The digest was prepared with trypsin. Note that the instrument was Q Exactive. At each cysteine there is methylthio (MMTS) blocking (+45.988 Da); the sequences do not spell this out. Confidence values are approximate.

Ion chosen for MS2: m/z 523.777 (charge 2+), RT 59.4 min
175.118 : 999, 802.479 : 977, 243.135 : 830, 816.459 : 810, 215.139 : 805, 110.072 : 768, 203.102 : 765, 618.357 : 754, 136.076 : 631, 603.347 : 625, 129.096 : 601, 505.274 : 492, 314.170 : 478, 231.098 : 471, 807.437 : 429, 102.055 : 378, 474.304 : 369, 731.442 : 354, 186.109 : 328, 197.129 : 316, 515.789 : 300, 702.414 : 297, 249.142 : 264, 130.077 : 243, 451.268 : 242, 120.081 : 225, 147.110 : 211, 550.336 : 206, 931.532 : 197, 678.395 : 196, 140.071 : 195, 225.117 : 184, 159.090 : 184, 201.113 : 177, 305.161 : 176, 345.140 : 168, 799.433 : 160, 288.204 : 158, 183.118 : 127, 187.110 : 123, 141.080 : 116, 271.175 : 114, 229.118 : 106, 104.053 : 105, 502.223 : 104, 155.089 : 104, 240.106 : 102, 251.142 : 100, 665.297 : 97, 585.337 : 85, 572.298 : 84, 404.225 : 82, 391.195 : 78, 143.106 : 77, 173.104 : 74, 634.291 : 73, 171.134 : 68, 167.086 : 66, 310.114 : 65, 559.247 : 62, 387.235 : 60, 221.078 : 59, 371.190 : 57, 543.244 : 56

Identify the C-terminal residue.
Arginine, symbol R.

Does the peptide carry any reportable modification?
No reportable modification.

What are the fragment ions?
175.118  y1 +R
288.204  y2 +L
474.304  y4 +SV
603.347  y5 +E
702.414  y6 +V
816.459  y7 +N
231.098  b2 +TE
345.140  b3 +N
271.175  y2-NH3
585.337  y5-H2O
799.433  y7-NH3
203.102  a2
102.055  imm. E

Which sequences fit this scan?
TENVESVLR
Assignment confidence: 99%
Likely interfering peptide: LEALITQTR (2+, m/z 522.81): b2 243.135, b3 314.170, y3 404.225, y4 505.274, y5 618.357, y6 731.442, y7 802.479